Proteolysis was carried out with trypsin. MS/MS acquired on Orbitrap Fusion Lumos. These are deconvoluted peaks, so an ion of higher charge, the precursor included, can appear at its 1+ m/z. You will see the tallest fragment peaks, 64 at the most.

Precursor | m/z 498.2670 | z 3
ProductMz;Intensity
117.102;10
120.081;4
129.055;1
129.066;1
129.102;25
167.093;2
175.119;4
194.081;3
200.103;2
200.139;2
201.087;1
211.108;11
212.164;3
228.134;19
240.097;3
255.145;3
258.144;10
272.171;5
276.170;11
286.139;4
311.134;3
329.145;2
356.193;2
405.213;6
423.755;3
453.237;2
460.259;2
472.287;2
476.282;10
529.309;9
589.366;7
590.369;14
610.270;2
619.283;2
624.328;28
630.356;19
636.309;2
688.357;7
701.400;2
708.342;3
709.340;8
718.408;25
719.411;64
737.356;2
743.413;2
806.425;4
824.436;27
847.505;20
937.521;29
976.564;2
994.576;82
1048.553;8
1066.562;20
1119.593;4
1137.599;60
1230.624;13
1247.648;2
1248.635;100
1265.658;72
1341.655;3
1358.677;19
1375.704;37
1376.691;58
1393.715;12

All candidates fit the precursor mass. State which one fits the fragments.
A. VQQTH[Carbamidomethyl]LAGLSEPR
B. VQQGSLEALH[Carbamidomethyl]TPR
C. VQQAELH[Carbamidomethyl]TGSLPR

Select C (VQQAELH[Carbamidomethyl]TGSLPR). The number of matched b and y ions is 7 for A, 7 for B and 13 for C.

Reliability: 90%
What each peak is:
y1 175.119
y2 272.171
y4 472.287
y5 529.309
y6 630.356
y7 824.436
y8 937.521
y9 1066.562
y10 1137.599
y11 1265.658
y12 1393.715
b2 228.134
b3 356.193
y2-NH3 255.145
y7-H2O 806.425
y8-H2O^2+ 460.259
y9-H2O 1048.553
y10-H2O 1119.593
y11-H2O 1247.648
y11-NH3 1248.635
y11-H2O^2+ 624.328
y12-H2O 1375.704
y12-NH3 1376.691
y12-H2O^2+ 688.357
b2-NH3 211.108
a2 200.139
int(QA) 200.103
int(AE) 201.087
int(GSL) 258.144
int(QAE-H2O) 311.134
int(QAE) 329.145